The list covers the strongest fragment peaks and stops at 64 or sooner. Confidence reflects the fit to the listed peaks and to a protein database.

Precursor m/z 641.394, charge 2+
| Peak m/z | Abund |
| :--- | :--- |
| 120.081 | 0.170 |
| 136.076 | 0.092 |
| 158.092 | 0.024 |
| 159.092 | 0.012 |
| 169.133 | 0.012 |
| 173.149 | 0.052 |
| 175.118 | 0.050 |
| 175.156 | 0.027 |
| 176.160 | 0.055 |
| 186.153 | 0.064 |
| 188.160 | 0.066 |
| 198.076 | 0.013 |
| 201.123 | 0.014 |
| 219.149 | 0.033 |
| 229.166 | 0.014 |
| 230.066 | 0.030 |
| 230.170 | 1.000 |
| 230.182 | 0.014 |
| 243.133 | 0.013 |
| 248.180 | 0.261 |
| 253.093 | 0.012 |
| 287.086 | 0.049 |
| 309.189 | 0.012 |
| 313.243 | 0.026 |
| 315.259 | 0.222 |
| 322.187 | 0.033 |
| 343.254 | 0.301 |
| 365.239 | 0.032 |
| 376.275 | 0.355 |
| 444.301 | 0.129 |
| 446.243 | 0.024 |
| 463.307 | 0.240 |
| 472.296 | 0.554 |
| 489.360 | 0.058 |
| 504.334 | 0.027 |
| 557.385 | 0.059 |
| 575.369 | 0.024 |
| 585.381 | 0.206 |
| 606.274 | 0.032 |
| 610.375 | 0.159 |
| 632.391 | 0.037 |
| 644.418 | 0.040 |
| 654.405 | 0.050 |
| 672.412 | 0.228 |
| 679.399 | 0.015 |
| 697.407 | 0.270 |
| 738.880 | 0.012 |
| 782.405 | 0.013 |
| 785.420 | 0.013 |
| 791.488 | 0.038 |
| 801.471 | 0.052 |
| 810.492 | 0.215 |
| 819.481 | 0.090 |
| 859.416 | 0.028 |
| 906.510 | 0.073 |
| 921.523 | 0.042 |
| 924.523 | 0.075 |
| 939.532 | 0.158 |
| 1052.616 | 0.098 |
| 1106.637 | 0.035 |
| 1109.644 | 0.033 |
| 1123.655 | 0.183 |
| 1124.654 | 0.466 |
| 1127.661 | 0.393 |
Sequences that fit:
  [+229.1629]-LELSFSK[+229.1629] (firm, 99%)
Chemical formula: C54[13C]8H102N10[15N]2O16 | Theoretical neutral mass: 1280.7746 Da | Organism: Homo sapiens | Precursor neutral mass: 1280.773 Da
Fragment ions:
m/z 230.170: whole tag
m/z 472.296: b2
m/z 376.275: y1
m/z 343.254: b1
m/z 697.407: y4
m/z 463.307: y2
m/z 672.412: b4
m/z 315.259: a1
m/z 810.492: y5
m/z 585.381: b3
m/z 120.081: imm(F)
m/z 610.375: y3
m/z 939.532: y6
m/z 444.301: a2
m/z 819.481: b5
m/z 906.510: b6
m/z 557.385: a3
m/z 801.471: b5-H2O
m/z 654.405: b4-H2O
m/z 921.523: y6-H2O
m/z 644.418: a4
m/z 791.488: a5
m/z 632.391: parent-H2O 2+
m/z 679.399: y4-H2O
m/z 201.123: int LS
m/z 243.133: int EL

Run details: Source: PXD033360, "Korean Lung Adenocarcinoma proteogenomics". The biological material was derived from Homo sapiens. Recorded for this sample: material: lung tissue; clinical group: never-smoker lung adenocarcinoma without EGFR or ALK alteration; extract: tryptic peptides, high-pH reversed-phase fraction, global proteome; fraction: 18. Digestion enzyme: trypsin. The measurements used Q Exactive as the mass spectrometer and HCD for fragmentation.